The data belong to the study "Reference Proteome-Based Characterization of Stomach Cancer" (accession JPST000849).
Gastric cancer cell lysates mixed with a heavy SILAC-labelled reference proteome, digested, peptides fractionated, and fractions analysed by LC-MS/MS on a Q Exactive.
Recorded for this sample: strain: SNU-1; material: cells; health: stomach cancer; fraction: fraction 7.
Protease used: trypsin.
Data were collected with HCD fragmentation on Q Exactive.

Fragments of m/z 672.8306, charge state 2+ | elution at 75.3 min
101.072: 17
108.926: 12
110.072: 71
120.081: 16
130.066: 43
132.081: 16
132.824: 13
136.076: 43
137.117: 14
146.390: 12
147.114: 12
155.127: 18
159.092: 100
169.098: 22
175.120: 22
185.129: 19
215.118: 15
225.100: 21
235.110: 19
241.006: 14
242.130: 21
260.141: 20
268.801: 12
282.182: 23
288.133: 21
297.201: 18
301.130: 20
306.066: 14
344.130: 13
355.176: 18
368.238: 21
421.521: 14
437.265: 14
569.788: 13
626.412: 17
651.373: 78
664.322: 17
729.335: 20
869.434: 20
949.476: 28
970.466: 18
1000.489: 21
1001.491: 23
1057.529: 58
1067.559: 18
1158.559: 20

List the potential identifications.
WTSTSMPWAAAK[+8.0142]
Chance of being right: 99%

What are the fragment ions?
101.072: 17 ?
108.926: 12 ?
110.072: 71 ?
120.081: 16 ?
130.066: 43 ?
132.081: 16 ?
132.824: 13 ?
136.076: 43 ?
137.117: 14 y1-H2O
146.390: 12 ?
147.114: 12 ?
155.127: 18 y1
159.092: 100 imm(W)
169.098: 22 ?
175.120: 22 ?
185.129: 19 ?
215.118: 15 ?
225.100: 21 ?
235.110: 19 ?
241.006: 14 ?
242.130: 21 ?
260.141: 20 a2
268.801: 12 ?
282.182: 23 ?
288.133: 21 b2
297.201: 18 y3
301.130: 20 ?
306.066: 14 ?
344.130: 13 ?
355.176: 18 PWA internal
368.238: 21 y4
421.521: 14 ?
437.265: 14 ?
569.788: 13 ?
626.412: 17 ?
651.373: 78 y6
664.322: 17 precursor-NH3^2
729.335: 20 ?
869.434: 20 y8
949.476: 28 ?
970.466: 18 ?
1000.489: 21 ?
1001.491: 23 ?
1057.529: 58 y10
1067.559: 18 ?
1158.559: 20 y11

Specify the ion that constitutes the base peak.
The peak at m/z 159.092 belongs to imm(W), i.e. the immonium ion of tryptophan.

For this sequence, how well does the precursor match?
+3.2 ppm, based on a calculated m/z of 672.8285.

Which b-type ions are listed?
b2.